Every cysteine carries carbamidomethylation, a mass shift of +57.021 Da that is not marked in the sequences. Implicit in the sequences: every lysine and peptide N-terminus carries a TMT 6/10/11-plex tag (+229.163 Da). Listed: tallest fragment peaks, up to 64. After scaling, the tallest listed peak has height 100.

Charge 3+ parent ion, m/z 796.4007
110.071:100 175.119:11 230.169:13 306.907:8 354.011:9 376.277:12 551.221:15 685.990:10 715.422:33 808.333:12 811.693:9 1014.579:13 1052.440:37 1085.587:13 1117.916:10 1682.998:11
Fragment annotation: 175.12 (y1); 551.22 (y4); 808.33 (y7); 1052.44 (y9); 715.42 (b5); 1014.58 (b8); 1085.59 (b9); 110.07 (imm H); 230.17 (intact tag)
Match: ISDLGVAEALHPFAADDTCR
P(correct): 0.90
Modified residues: only the fixed ones
Monoisotopic mass: 2386.1790 Da
Bonds covered: 7 of 19
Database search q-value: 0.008
Species: Homo sapiens
Observed mass: 2386.180 Da
Order not fixed by the main ion series: I1-G5, V6-E8, L10-H11, P12-F13, A14-D16, D17-C19

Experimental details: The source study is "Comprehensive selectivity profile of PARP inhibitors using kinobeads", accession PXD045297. The sample material stems from Homo sapiens. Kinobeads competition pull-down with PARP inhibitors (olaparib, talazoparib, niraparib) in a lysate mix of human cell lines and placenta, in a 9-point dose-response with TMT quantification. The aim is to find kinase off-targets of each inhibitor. Sample details: material: lysate mix of HEK293, K-562, HepG2 cells and placenta; method: kinobeads pull-down, TMT labelled. Enzymatic digestion was performed using trypsin.